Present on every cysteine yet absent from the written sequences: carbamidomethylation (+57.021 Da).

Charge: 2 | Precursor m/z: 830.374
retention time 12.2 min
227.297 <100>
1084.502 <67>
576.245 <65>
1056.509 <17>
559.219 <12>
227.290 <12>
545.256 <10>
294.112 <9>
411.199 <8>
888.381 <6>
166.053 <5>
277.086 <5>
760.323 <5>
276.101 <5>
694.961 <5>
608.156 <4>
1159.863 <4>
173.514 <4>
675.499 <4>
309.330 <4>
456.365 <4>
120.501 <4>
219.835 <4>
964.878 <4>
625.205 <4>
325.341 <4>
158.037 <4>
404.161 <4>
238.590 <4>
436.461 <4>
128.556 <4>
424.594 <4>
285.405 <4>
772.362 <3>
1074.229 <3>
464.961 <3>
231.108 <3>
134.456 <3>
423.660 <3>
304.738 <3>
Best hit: SGQSEDRQPVPGQQM(ox)
Certainty: 90%
PTMs: oxidation on M15
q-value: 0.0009
Protein: Complement C3 (C3, P01024)
Position in protein: 567-581
Termini: one end was not made by the enzyme
Peak identities:
  166.053 y1
  294.112 y2
  576.245 y5
  772.362 y7
  760.323 b7
  888.381 b8
  1084.502 b10
  276.101 y2-H2O
  277.086 y2-NH3
  404.161 y3-H2O
  559.219 y5-NH3
  1056.509 a10
  411.199 PGQQ internal

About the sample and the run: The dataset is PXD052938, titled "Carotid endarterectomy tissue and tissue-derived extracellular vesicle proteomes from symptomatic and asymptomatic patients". Taxonomy: Homo sapiens. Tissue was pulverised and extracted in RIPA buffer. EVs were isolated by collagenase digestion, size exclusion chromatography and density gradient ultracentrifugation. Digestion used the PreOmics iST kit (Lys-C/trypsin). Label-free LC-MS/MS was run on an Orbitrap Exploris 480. For digestion, trypsin was used. Fragmentation by HCD; spectra measured on Orbitrap Exploris 480.